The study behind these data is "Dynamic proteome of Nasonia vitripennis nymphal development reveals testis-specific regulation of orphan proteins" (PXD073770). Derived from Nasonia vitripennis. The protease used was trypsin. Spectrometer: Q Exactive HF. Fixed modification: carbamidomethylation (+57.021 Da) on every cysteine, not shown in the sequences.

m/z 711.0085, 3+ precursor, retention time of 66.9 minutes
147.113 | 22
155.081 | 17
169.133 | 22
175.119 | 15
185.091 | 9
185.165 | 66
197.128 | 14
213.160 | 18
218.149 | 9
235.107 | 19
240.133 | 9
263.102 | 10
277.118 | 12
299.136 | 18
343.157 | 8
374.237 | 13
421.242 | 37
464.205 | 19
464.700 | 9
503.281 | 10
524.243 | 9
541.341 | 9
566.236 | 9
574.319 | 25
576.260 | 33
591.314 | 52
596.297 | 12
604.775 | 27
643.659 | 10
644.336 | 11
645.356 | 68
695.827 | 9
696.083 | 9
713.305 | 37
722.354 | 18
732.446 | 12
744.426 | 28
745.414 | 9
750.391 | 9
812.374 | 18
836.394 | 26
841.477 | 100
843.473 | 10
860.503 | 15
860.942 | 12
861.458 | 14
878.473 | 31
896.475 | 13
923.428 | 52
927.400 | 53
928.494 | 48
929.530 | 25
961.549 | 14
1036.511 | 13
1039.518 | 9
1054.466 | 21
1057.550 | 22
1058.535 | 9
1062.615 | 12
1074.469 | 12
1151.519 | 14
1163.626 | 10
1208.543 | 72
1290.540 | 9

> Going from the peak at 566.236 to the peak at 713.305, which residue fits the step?
The two peaks differ by 147.069; this matches phenylalanine (F), residue mass 147.068.

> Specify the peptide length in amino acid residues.
A total of 20 residues.

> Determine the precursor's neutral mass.
2130.004 Da, found by subtracting 1.00728 from the m/z and multiplying the difference by 3.

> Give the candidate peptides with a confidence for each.
CKGYGFVDFESPVAAEGAVK, probability 99%

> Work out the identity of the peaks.
  841.477 y9
  645.356 y7
  927.400 b8
  713.305 b6
  421.242 y9++
  744.426 y8
  574.319 y6
  1057.550 y11
  147.113 y1
  464.205 b8++
  812.374 b7
  374.237 y4
  1074.469 b9
  503.281 y5
  1290.540 b11
  566.236 b5
Likely interfering peptide: VIGPMSNMPEFAK [z=2] - b2 213.160, y2 218.149, y5 591.314, y6 722.354, y7 836.394, y8 923.428, y9 1054.466, y10 1151.519, y11 1208.543